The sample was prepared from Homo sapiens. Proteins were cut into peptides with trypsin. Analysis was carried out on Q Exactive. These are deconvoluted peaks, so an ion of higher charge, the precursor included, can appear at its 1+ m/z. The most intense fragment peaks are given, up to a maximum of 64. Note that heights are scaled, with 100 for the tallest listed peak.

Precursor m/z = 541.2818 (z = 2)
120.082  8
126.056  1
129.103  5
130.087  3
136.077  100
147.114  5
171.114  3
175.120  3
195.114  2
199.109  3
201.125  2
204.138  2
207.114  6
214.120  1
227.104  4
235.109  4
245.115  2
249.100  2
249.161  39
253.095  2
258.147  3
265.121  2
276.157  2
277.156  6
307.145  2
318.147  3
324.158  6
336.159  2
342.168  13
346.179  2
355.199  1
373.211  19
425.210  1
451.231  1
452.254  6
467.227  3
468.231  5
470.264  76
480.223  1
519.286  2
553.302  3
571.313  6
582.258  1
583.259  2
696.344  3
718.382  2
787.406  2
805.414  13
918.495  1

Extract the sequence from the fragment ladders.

The neutral mass is 1080.549 Da for the 2+ precursor at m/z 541.2818.

y series | from C-terminus | start H2O + H+ (19.018):
y1 147.114: +128.096 = K
y2 276.157: +129.043 = E
y3 373.211: +97.054 = P
y4 470.264: +97.053 = P
y5 571.313: +101.049 = T
y6 718.382: +147.069 = F
y7 805.414: +87.032 = S
y8 918.495: +113.081 = L/I
Spacing between the final y ion and MH+: 163.06 = Y

Calculated mass 1080.549 Da; matched peptide YLSFTPPEK. These steps cannot tell L from I.

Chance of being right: 0.99
Fragment annotation:
136.077	immonium Y
470.264	y4
249.161	a2
373.211	y3
805.414	y7
120.082	immonium F
571.313	y5
324.158	int. PPE
277.156	b2
452.254	y4-H2O
207.114	int. SF-CO
129.103	y1-H2O
147.114	y1
235.109	int. SF
227.104	int. PE
199.109	int. TP
553.302	y5-H2O
318.147	int. SFT-H2O
130.087	y1-NH3
171.114	int. TP-CO
258.147	y2-H2O
336.159	int. SFT
276.157	y2
195.114	int. PP
201.125	int. LS
718.382	y6
346.179	b3-H2O
787.406	y7-H2O
355.199	y3-H2O
918.495	y8